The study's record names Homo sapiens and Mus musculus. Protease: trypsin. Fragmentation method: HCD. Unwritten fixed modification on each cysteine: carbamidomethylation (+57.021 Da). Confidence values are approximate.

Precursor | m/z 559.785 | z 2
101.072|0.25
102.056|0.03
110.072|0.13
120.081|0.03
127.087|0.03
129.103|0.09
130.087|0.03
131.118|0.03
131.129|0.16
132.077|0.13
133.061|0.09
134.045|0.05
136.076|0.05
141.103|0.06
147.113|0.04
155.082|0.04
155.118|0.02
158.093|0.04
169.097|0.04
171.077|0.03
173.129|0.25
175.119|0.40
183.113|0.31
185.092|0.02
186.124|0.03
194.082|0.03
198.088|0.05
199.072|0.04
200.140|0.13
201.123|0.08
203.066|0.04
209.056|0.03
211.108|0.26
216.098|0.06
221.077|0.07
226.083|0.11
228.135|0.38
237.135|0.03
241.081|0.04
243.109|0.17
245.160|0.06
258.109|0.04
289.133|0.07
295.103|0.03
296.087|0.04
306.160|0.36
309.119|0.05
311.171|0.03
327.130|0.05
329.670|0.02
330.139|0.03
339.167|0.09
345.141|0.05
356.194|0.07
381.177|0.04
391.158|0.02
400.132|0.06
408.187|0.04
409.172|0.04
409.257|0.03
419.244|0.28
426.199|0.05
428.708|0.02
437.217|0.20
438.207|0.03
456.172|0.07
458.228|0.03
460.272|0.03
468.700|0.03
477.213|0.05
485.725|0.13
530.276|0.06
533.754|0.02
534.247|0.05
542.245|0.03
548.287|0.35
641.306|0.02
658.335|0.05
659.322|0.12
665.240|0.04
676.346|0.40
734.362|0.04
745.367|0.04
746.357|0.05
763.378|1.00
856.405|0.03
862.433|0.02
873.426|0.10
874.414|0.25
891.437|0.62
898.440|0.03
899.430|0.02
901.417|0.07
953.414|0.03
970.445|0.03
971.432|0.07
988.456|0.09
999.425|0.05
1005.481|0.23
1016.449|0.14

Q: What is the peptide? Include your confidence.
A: LNQSQEIMR
Reliability: 99%

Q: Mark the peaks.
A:
101.072,imm. Q
102.056,imm. E
158.093,y1-NH3+
175.119,y1+
198.088,internal QS-H2O
200.140,a2+
211.108,b2-NH3+
216.098,internal QS
228.135,b2+
243.109,internal NQ
258.109,internal QE
289.133,y2-NH3+
306.160,y2+
327.130,internal SQE-H2O
329.670,y5-H2O++
330.139,internal NQS
339.167,b3-NH3+
345.141,internal SQE
356.194,b3+
419.244,y3+
426.199,b4-NH3+
437.217,y7-H2O++
458.228,internal SQEI
530.276,y4-H2O+
548.287,y4+
658.335,y5-H2O+
659.322,y5-NH3+
676.346,y5+
745.367,y6-H2O+
746.357,y6-NH3+
763.378,y6+
873.426,y7-H2O+
874.414,y7-NH3+
891.437,y7+
988.456,y8-NH3+
1005.481,y8+

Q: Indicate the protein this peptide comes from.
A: V-type proton ATPase 116 kDa subunit a 2 (ATP6V0A2, Q9Y487, Homo sapiens), residues 437 to 445.